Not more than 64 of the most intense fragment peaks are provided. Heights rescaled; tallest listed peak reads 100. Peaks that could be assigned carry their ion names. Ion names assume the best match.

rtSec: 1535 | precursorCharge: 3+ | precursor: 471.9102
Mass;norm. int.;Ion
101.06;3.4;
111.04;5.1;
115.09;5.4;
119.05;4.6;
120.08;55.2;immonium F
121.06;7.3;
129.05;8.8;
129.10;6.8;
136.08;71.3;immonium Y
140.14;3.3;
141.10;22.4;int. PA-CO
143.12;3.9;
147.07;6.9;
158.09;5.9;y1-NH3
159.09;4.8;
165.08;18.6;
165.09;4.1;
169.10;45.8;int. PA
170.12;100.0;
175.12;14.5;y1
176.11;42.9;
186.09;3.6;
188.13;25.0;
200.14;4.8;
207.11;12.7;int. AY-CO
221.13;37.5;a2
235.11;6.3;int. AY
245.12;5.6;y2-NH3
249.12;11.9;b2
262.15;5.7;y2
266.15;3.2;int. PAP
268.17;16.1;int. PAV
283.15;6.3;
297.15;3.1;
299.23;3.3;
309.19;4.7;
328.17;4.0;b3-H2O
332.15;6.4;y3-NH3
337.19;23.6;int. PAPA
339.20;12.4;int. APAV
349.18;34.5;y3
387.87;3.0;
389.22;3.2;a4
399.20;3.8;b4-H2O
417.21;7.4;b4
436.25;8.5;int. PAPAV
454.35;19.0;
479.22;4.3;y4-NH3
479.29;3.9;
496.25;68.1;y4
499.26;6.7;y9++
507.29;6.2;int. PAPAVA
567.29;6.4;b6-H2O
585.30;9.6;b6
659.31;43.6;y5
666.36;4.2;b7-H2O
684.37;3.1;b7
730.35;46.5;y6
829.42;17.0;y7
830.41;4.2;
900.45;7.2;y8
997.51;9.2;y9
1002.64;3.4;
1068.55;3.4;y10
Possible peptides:
1. FTPAPAVAYFSSR (prob. 99%)
Monoisotopic mass: 1412.7089 Da
Precursor error: -0.1 ppm
Measured neutral mass: 1412.709 Da

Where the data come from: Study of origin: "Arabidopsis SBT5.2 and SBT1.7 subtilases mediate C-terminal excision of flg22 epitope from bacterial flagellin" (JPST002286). Sample conditions: organism: Arabidopsis thaliana; strain: Columbia; material: native 2D gel piece of submerged culture medium; genotype: wild type; medium: B5 liquid medium with 1% sucrose; extract: in-gel Lys-C/trypsin digest. Digestion: trypsin. The instrument in this experiment was Q Exactive; ions were fragmented by HCD.